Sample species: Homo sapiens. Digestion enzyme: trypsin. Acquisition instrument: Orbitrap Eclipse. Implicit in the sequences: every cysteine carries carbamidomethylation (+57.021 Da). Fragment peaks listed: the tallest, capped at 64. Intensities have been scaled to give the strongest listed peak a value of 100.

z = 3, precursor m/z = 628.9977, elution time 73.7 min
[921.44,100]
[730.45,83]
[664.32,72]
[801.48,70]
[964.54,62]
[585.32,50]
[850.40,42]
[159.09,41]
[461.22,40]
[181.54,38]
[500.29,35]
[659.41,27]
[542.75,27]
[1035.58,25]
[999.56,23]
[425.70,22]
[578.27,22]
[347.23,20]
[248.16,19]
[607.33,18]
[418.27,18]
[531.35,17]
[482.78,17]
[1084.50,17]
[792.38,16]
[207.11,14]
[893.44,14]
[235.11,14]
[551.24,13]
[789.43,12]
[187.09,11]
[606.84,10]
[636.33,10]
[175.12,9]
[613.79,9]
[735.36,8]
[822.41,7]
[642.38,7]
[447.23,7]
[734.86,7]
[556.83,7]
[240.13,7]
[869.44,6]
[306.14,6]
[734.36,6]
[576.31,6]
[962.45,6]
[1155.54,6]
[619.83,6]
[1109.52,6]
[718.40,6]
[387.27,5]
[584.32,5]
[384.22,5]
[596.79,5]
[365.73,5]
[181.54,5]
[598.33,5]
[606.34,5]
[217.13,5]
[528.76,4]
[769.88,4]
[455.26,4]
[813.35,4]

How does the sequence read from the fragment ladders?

Given a precursor m/z of 628.9977 and a charge of 3+, the neutral mass equals 1883.971 Da.

y ions in order from the C-terminus, measured from water plus a proton (19.018):
y2 248.16: +229.14 = tentatively K + T, order unknown
y3 347.23: +99.07 = V
y4 418.27: +71.04 = A
y5 531.35: +113.08 = L/I
y6 659.41: +128.06 = Q
y7 730.45: +71.04 = A
y8 801.48: +71.03 = A
y9 964.54: +163.06 = Y
y10 1035.58: +71.04 = A
The whole peptide (MH+) lies 849.40 above the last y ion, matching a gap (residues unknown)

b series from the N-terminal end, starting value H+ (1.007):
b? 551.24: +550.23 = a gap (residues unknown)
b? 664.32: +113.08 = L/I
b? 850.40: +186.08 = W
b? 921.44: +71.04 = A
b? 1084.50: +163.06 = Y
b? 1155.54: +71.04 = A

So far the sequence reads <gap 550.23>LWAYAAQLAV<gap 229.14>, with masses in place of the unread parts. L = Leu or Ile.

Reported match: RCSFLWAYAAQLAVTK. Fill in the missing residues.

550.23 Da is RC[Carbamidomethyl]SF, whose residues add up to 550.232.
229.14 Da is TK, whose residues add up to 229.143.
Whole peptide: calculated 1883.972 Da, measured 1883.971.

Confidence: 99%
Ions assigned: 248.16: y2 | 347.23: y3 | 418.27: y4 | 531.35: y5 | 659.41: y6 | 730.45: y7 | 365.73: y7++ | 801.48: y8 | 964.54: y9 | 482.78: y9++ | 1035.58: y10 | 551.24: b4 | 664.32: b5 | 850.40: b6 | 425.70: b6++ | 921.44: b7 | 461.22: b7++ | 1084.50: b8 | 542.75: b8++ | 1155.54: b9 | 578.27: b9++ | 613.79: b10++ | 734.36: b12++ | 769.88: b13++ | 642.38: y6-NH3 | 636.33: a5 | 822.41: a6 | 893.44: a7 | 207.11: int(SF-CO) | 235.11: int(SF) | 306.14: int(AYA) | 384.22: int(AAQL) | 159.09: Imm-W | 734.86: b12++ 13C | 735.36: b12++ 13C2